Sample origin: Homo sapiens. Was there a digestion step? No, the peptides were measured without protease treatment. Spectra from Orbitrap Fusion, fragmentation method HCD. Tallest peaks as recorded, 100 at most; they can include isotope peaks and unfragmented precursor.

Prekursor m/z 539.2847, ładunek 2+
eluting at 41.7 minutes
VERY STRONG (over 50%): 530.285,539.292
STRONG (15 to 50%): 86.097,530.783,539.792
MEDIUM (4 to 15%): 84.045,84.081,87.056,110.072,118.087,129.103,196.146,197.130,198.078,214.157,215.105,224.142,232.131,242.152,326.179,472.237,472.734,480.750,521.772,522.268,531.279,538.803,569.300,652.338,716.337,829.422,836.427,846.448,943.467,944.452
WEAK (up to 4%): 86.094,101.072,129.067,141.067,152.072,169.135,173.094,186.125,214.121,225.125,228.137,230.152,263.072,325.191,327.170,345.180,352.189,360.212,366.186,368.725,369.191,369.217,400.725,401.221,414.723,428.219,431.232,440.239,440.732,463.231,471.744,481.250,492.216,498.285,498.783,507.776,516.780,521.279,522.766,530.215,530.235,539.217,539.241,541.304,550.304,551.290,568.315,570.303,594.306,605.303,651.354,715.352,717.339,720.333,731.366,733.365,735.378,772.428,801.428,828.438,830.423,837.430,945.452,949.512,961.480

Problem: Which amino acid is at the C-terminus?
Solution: Valine (V).

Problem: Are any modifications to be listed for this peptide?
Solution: Yes, oxidation on M6.

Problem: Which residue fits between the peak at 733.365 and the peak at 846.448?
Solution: Here the gap is 113.083, a match for leucine or isoleucine (L/I) with its residue mass of 113.084.

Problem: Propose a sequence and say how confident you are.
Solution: QLTKDM(+15.99)INV, probability 0.99

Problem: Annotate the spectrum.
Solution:
ion	m/z
y1	118.087
y2	232.131
y6	735.378
y7	836.427
y8	949.512
b2	242.152
b6	733.365
b7	846.448
b8++	480.750
y2-H2O	214.121
y2-NH3	215.105
y7-CH4SO	772.428
b2-H2O	224.142
b2-NH3	225.125
b3-H2O	325.191
b5-H2O	568.315
b5-NH3	569.300
b6-H2O	715.352
b6-NH3	716.337
b7-H2O	828.438
b7-NH3	829.422
b7-H2O++	414.723
b8-NH3	943.467
b8-H2O++	471.744
b8-NH3++	472.237
a1	101.072
a2	214.157
precursor-H2O++	530.285
precursor++	539.292
int IN	228.137
int TK	230.152
int DM(+15.99)	263.072
int TKD-H2O	327.170
int TKD	345.180
int TKDM(+15.99)	492.216
imm(Q-NH3)	84.045
imm(K-NH3)	84.081
imm(L/I)	86.097
imm(N)	87.056
b8++ M+1	481.250
precursor-H2O++ M+1	530.783
precursor++ M+1	539.792
b5-NH3 M+1	570.303
b6-NH3 M+1	717.339
b7-NH3 M+1	830.423
y7 M+1	837.430

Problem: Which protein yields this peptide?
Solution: Glycine--tRNA ligase (GARS1, P41250), residues 550 to 558.

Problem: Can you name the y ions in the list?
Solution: y1, y2, y6, y7 and y8.

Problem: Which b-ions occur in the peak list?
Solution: b2, b6, b7 and b8.

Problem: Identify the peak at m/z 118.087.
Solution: The signal at m/z 118.087 corresponds to y1, namely the last residue (V), charge 1+.